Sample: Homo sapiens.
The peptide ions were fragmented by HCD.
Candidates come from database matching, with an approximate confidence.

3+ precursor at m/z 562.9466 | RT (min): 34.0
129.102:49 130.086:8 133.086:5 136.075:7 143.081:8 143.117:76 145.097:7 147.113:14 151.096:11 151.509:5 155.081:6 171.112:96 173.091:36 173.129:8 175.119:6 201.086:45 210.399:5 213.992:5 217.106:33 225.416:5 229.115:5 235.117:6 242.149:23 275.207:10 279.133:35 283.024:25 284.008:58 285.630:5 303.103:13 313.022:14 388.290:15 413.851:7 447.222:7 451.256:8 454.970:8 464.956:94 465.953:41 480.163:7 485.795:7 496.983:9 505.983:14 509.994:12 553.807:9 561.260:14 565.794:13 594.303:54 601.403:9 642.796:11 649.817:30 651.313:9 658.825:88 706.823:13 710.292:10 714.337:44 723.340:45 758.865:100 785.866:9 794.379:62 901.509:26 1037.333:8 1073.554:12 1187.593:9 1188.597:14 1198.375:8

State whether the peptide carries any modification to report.
Nope.

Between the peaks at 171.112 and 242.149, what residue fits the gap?
Between the peaks lies a gap of 71.037, matching alanine (A), for which the residue mass is 71.037.

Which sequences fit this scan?
VAAEEGGGDNGENVLKK
Probability: 0.99
Could also be: none

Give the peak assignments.
- y1-H2O, 129.102
- y1-NH3, 130.086
- internal AA, 143.081
- a2, 143.117
- y1, 147.113
- b2, 171.112
- internal AE-CO, 173.091
- internal AE, 201.086
- b3, 242.149
- y2, 275.207
- y3, 388.290
- y8(2+), 451.256
- y11(2+), 565.794
- y12(2+), 594.303
- y5, 601.403
- y13-H2O(2+), 649.817
- y13(2+), 658.825
- y14-H2O(2+), 714.337
- y14(2+), 723.340
- y15(2+), 758.865
- y16-NH3(2+), 785.866
- y16(2+), 794.379
- y8, 901.509
- y10, 1073.554
- y12, 1187.593

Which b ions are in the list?
b2 and b3.